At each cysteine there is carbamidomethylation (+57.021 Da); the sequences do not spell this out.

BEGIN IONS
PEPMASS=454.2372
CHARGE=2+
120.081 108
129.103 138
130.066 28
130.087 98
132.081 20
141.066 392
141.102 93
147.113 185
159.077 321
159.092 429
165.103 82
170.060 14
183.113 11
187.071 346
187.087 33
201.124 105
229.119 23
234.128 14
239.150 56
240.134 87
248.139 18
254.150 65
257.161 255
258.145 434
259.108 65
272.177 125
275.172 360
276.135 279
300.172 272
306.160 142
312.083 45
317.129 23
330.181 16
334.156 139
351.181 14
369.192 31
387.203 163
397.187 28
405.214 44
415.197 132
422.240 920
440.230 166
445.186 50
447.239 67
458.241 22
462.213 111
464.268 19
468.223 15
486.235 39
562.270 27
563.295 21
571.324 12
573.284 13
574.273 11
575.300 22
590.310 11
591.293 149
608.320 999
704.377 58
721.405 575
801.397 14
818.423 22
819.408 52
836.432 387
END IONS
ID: ADLWFQK (confidence 0.99)
PTMs: none
Precursor error: -0.1 ppm
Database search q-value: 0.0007
Measured neutral mass: 906.460 Da
Stretches of unproven order: none
Assignments: 147.113 is y1+ | 275.172 is y2+ | 422.240 is y3+ | 608.320 is y4+ | 721.405 is y5+ | 836.432 is y6+ | 187.071 is b2+ | 486.235 is b4+ | 129.103 is y1-H2O+ | 130.087 is y1-NH3+ | 257.161 is y2-H2O+ | 258.145 is y2-NH3+ | 405.214 is y3-NH3+ | 590.310 is y4-H2O+ | 591.293 is y4-NH3+ | 704.377 is y5-NH3+ | 818.423 is y6-H2O+ | 819.408 is y6-NH3+ | 468.223 is b4-H2O+ | 159.077 is a2+ | 458.241 is a4+ | 201.124 is DL-CO internal | 229.119 is DL internal | 248.139 is FQ-CO internal | 272.177 is LW-CO internal | 276.135 is FQ internal | 300.172 is LW internal | 306.160 is WF-CO internal | 334.156 is WF internal | 415.197 is DLW internal | 447.239 is LWF internal | 462.213 is WFQ internal | 562.270 is DLWF internal | 575.300 is LWFQ internal | 120.081 is imm(F) | 159.092 is imm(W)

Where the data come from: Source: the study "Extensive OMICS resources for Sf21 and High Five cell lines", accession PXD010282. Organisms in this study: Spodoptera frugiperda and Trichoplusia ni. Recorded for this sample: strain: High Five; material: cells; extract: tryptic peptides, high pH reversed-phase prefractionated; method: MaxQuant Andromeda peak list, HCD FTMS. The peptides result from digestion with trypsin. Fragments with a clear isotope pattern were recalculated as singly charged ions.